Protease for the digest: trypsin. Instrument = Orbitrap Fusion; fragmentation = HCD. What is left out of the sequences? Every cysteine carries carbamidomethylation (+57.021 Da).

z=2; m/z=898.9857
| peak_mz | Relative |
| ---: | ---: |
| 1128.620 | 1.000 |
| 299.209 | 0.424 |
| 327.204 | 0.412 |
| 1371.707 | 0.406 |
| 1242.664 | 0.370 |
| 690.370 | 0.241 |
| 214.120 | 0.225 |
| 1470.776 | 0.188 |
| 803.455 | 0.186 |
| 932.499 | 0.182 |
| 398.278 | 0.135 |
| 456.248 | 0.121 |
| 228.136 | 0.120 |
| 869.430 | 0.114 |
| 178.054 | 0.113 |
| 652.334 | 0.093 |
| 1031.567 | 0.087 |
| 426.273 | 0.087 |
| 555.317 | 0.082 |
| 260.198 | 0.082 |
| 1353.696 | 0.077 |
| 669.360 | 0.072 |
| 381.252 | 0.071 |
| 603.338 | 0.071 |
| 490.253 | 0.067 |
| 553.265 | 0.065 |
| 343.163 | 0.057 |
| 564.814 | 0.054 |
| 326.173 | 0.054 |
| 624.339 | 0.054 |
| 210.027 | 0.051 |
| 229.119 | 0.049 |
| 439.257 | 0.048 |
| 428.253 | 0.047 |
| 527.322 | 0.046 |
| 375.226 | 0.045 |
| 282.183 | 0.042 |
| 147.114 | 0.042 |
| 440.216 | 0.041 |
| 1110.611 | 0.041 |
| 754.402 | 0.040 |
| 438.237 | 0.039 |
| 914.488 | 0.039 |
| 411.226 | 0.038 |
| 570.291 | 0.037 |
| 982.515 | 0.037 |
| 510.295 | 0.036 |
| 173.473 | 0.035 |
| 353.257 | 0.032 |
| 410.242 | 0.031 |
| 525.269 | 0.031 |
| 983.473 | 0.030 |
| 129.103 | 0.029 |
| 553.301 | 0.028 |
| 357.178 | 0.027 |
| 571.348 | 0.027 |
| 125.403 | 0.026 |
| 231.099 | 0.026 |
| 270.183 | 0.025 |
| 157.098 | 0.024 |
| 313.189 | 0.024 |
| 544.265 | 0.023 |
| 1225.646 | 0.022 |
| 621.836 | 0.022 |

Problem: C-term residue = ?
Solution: Lysine (K).

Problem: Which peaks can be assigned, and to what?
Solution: 147.114 is y1+, 260.198 is y2+, 375.226 is y3+, 490.253 is y4+, 603.338 is y5+, 690.370 is y6+, 803.455 is y7+, 932.499 is y8+, 1031.567 is y9+, 1128.620 is y10+, 564.814 is y10++, 1242.664 is y11+, 621.836 is y11++, 1371.707 is y12+, 1470.776 is y13+, 157.098 is b2+, 214.120 is b3+, 327.204 is b4+, 426.273 is b5+, 555.317 is b6+, 669.360 is b7+, 914.488 is y8-H2O+, 1110.611 is y10-H2O+, 1225.646 is y11-NH3+, 1353.696 is y12-H2O+, 652.334 is b7-NH3+, 129.103 is a2+, 299.209 is a4+, 398.278 is a5+, 527.322 is a6+, 228.136 is internal GGL, 229.119 is internal VE, 270.183 is internal GLV, 326.173 is internal PVE, 343.163 is internal VEN, 439.257 is internal PVEL, 440.216 is internal VENP, 456.248 is internal LVEN

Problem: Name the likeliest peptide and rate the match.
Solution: VGGLVENPVELSLDDIK, 99%

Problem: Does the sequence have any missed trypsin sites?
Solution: No.

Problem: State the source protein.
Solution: Putative membrane protein (KsCSTR_25970, Q1Q762, Kuenenia stuttgartiensis), residues 401 to 417; the same sequence is also encoded elsewhere (other genes: 1).

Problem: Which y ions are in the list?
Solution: y1, y2, y3, y4, y5, y6, y7, y8, y9, y10, y11, y12 and y13.

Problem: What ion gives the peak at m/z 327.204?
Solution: You are looking at b4+ at m/z 327.204, which corresponds to the first 4 residues (VGGL), charge 1+.